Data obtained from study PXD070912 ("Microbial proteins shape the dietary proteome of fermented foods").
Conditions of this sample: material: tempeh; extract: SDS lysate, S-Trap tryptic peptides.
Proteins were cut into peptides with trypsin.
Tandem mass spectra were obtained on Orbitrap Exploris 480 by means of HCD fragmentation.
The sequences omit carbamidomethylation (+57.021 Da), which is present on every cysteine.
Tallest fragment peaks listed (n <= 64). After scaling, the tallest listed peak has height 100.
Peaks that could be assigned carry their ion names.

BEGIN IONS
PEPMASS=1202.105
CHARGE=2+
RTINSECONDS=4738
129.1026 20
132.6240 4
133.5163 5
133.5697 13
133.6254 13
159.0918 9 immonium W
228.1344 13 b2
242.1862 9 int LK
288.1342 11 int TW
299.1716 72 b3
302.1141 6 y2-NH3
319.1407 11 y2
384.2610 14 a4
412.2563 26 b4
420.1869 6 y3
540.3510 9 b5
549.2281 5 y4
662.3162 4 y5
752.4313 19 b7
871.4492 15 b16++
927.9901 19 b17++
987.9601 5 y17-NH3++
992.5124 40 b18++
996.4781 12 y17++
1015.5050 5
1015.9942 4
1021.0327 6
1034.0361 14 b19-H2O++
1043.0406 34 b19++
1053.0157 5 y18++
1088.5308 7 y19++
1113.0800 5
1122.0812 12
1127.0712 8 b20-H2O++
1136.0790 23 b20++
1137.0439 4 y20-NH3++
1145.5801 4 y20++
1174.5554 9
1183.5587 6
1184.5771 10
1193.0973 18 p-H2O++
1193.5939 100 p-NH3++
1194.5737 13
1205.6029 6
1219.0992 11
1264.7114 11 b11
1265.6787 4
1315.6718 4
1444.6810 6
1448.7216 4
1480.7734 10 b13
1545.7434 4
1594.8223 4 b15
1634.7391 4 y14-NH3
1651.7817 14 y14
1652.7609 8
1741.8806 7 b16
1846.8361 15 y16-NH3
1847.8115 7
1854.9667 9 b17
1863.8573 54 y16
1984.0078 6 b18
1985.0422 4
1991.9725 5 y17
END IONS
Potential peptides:
1. LNALKPDNRIESEGGFIETWN (0.99)
Share of listed intensity explained: 78% | Measured neutral mass: 2402.195 Da | Cleavage: one end was not made by the enzyme | Residues whose order the peaks leave open: P6-D7, N8-E11, S12-E13